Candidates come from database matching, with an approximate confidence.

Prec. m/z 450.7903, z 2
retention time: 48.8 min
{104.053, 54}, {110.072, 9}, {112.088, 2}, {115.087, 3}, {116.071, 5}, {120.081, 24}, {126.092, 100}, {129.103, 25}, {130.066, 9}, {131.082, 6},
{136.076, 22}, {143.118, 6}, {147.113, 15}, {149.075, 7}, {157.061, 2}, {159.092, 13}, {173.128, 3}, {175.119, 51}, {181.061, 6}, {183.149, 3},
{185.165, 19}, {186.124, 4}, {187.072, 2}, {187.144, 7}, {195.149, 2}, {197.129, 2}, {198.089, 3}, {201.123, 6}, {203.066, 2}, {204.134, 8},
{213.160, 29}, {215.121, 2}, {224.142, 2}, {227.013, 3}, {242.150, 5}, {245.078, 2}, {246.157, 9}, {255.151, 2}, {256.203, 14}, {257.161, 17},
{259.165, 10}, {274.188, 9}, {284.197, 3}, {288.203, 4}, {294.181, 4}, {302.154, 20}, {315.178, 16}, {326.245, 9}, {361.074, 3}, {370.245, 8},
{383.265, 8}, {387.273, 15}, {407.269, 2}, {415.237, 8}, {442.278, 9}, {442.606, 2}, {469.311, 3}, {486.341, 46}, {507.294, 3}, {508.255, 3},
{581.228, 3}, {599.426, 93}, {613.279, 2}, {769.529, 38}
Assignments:
- y1, 175.119
- y2, 274.188
- y3, 387.273
- y4, 486.341
- y5, 599.426
- y6, 769.529
- b2, 302.154
- b3, 415.237
- y2-NH3, 257.161
- y3-NH3, 370.245
- y4-NH3, 469.311
- parent-NH3++, 442.278
- internal LV-CO, 185.165
- internal LV, 213.160
- internal K[Acetyl]L-CO, 256.203
- internal K[Acetyl]L, 284.197
- internal LVL, 326.245
- internal K[Acetyl]LV, 383.265
- imm. M, 104.053
- imm. R-NH3, 112.088
- imm. K(ac)-NH3, 126.092
- imm. K(ac), 143.118
Assignment: MK[Acetyl]LVLVR
Estimated probability: 0.60
Alternatives: [Acetyl]-MKLVLVR, 0.35
These differ only in where the modification sits.
Measured neutral mass: 899.566 Da

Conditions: Recorded for this sample: material: cell pellet. Digested with trypsin. For these measurements the instrument was Q Exactive.